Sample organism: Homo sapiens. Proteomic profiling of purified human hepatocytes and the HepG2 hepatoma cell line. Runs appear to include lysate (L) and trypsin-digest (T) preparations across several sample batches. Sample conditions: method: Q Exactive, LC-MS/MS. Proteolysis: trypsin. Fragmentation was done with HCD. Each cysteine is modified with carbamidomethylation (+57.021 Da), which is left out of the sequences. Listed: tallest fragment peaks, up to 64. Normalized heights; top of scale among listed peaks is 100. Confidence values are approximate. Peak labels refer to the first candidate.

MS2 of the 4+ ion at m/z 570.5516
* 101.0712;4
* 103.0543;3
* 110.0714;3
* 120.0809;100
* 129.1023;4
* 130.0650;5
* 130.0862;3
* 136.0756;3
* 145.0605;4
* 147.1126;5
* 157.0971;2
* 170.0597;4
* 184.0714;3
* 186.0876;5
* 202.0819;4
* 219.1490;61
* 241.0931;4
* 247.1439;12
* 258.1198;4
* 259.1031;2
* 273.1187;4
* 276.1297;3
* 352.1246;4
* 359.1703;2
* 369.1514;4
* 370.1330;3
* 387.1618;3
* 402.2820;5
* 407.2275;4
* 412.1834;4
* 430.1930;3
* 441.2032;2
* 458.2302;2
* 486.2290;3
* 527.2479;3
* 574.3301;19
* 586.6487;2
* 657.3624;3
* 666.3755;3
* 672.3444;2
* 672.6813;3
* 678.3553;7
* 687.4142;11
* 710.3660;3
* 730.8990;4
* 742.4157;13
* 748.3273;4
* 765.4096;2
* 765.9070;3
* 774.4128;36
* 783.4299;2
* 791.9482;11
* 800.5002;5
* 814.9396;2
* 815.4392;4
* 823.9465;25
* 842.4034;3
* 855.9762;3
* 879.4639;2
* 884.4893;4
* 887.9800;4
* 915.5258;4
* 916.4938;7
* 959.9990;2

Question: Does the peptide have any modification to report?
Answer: Yes, specifically oxidation on M13.

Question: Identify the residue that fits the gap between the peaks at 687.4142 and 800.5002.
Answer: The gap comes to 113.0860. The residue that fits is leucine or isoleucine (L/I), residue mass 113.0841.

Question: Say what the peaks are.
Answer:
* 147.1126 = y1 +K
* 402.2820 = y3 +RV
* 574.3301 = y5 +GD
* 687.4142 = y6 +L
* 800.5002 = y7 +L
* 915.5258 = y8 +D
* 666.3755 = y11^2 +RIM[Oxidation]
* 730.8990 = y12^2 +E
* 774.4128 = y13^2 +S
* 823.9465 = y14^2 +V
* 887.9800 = y15^2 +Q
* 916.4938 = y16^2 +G
* 959.9990 = y17^2 +S
* 678.3553 = y19^3 +GG
* 247.1439 = b2 +FV
* 129.1023 = y1-H2O
* 130.0862 = y1-NH3
* 742.4157 = y13-CH4SO^2
* 765.4096 = y13-H2O^2
* 765.9070 = y13-NH3^2
* 791.9482 = y14-CH4SO^2
* 814.9396 = y14-H2O^2
* 815.4392 = y14-NH3^2
* 855.9762 = y15-CH4SO^2
* 879.4639 = y15-NH3^2
* 884.4893 = y16-CH4SO^2
* 219.1490 = a2
* 145.0605 = int. GS
* 157.0971 = int. VG
* 184.0714 = int. GGS-H2O
* 186.0876 = int. GQ
* 202.0819 = int. GGS
* 259.1031 = int. GGSG
* 273.1187 = int. SGQ
* 101.0712 = Imm-Q
* 120.0809 = Imm-F

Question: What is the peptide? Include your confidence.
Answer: FVGGSGQVSERIM[Oxidation]DLLGDRVK (high, 99%)

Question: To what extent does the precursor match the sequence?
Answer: Theoretical m/z 570.5508; mass error +1.5 ppm.

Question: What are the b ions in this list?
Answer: b2.